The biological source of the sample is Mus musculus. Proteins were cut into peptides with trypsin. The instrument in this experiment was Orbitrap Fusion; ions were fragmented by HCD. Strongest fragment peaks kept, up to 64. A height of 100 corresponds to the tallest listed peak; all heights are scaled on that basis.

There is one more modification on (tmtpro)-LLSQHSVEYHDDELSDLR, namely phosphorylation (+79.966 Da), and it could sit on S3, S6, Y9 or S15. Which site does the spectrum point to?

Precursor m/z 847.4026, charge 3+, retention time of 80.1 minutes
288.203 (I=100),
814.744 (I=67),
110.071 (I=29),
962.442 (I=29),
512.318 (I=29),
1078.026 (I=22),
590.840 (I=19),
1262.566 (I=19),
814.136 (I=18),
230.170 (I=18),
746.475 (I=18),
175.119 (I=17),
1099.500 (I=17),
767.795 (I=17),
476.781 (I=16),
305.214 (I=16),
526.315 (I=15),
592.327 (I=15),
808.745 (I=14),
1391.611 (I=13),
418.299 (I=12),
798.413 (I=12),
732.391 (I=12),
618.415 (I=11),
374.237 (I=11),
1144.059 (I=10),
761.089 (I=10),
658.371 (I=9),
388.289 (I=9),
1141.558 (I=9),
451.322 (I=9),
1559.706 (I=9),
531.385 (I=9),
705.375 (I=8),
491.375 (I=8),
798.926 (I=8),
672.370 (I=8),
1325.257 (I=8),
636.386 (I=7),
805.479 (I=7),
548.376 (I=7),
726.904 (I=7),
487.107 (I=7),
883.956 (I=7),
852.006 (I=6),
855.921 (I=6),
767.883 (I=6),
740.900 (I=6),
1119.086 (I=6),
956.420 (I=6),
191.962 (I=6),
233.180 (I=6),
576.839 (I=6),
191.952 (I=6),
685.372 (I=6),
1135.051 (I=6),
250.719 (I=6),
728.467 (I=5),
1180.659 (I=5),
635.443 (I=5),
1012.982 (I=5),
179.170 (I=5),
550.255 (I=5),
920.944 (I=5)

What is seen for b3 at 618.415 and b4 at 746.475 fits S6 and does not fit S3. With the modification on S6 there is a fit to y10 at 1262.566 and y11 at 1391.611; with it on Y9 there is not. Localization to S6 is in line with y8 at 962.442, y9 at 1099.500 and y10 at 1262.566; localization to S15 is not. The peptide is (tmtpro)-LLSQHS(ph)VEYHDDELSDLR, with the modification on S6.

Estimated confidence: 0.99
Ions assigned:
110.071 immonium H
175.119 y1
288.203 y2
305.214 tag ion
418.299 b1
476.781 b6-H3PO4^2+
526.315 b7-H3PO4^2+
531.385 b2
550.255 y9^2+
590.840 b8-H3PO4^2+
618.415 b3
672.370 b9-H3PO4^2+
728.467 b4-H2O
732.391 y6
740.900 b10-H3PO4^2+
746.475 b4
798.413 b11-H3PO4^2+
814.744 prec-H3PO4^3+
855.921 b12-H3PO4^2+
956.420 y16-H3PO4^2+
962.442 y8
1078.026 b16-H3PO4^2+
1099.500 y9
1180.659 b8-H3PO4
1262.566 y10
1391.611 y11
1559.706 y13-H3PO4